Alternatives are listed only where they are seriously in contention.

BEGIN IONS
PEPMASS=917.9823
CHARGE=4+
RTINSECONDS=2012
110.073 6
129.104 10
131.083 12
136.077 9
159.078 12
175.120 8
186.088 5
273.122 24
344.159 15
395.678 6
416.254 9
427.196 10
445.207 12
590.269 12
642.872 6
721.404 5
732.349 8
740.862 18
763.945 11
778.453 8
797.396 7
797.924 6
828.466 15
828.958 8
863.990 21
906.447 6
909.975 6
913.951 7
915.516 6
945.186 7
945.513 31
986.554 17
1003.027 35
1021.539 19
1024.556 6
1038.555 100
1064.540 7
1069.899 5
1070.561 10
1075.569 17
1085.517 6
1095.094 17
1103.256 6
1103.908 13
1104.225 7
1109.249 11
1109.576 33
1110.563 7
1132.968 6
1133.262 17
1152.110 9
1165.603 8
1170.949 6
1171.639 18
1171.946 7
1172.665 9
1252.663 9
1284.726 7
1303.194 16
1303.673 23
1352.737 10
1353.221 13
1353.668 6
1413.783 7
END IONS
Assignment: SANATYTQKVTSNNIADYAELELGKAHYVVLER
Match confidence: 90%
Modified residues: none | Molecular formula: C161H254N44O54 | Intensity explained: 71% | Bond coverage: 21 of 32
Interpreted peaks: 175.12: y1, 778.45: y6, 915.52: y7, 986.55: y8, 1284.73: y11, 642.87: y11^2, 1413.78: y12, 763.95: y13^2, 828.47: y14^2, 863.99: y15^2, 945.51: y16^2, 1003.03: y17^2, 1038.56: y18^2, 1095.09: y19^2, 1152.11: y20^2, 1252.66: y22^2, 1303.19: y23^2, 1352.74: y24^2, 1075.57: y28^3, 1109.25: y29^3, 1170.95: y31^3, 159.08: b2, 273.12: b3, 344.16: b4, 445.21: b5, 1064.54: b10, 1165.60: b11, 740.86: b14^2, 797.40: b15^2, 427.20: b5-H2O, 590.27: b6-H2O, 732.35: b14-NH3^2, 131.08: a2, 186.09: int AN, 416.25: int KVTS, 110.07: immonium H, 136.08: immonium Y, 1109.58: y29^3 iso1

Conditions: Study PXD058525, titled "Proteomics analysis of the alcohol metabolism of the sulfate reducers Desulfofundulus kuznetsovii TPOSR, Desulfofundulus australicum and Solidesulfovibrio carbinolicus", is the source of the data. Experimental condition: material: cells; genotype: wild type; treatment: electron donor: ethanol; dose: 20 mM; medium: sulfate basal medium with cobalt and vitamin B12; time: mid-exponential phase. Digestion of the proteins employed trypsin. Note that the data were acquired on Orbitrap Exploris 480 with HCD fragmentation.